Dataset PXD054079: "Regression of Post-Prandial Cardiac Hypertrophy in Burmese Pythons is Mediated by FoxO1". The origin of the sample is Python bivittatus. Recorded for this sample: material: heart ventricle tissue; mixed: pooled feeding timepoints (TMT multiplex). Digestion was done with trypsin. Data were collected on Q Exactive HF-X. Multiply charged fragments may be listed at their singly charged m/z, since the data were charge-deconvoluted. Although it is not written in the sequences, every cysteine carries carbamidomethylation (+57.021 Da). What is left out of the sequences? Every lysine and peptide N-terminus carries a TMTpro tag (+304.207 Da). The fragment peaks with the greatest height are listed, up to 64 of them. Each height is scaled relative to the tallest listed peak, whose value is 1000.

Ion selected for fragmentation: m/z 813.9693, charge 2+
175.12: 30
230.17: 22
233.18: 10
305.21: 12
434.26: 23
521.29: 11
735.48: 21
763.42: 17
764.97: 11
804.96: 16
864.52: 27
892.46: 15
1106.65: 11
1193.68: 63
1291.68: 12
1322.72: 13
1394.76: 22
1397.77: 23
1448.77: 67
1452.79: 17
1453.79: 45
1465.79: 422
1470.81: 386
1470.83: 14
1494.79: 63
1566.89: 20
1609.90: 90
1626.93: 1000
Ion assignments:
* 175.12 = y1
* 305.21 = whole tag
* 434.26 = b1
* 521.29 = b2
* 735.48 = y3
* 763.42 = b4
* 804.96 = precursor-H2O 2+
* 864.52 = y4
* 892.46 = b5
* 1106.65 = y6
* 1193.68 = y7
* 1626.93 = precursor
Hits:
1. ESLEEQKR (prob. 90%)
Precursor error: +0.4 ppm
Cleavages seen: 5 of 7
Protein match: Coatomer subunit alpha (COPA, A0A9F2WKC1)
Organism: Python bivittatus
Neutral mass: 1625.924 Da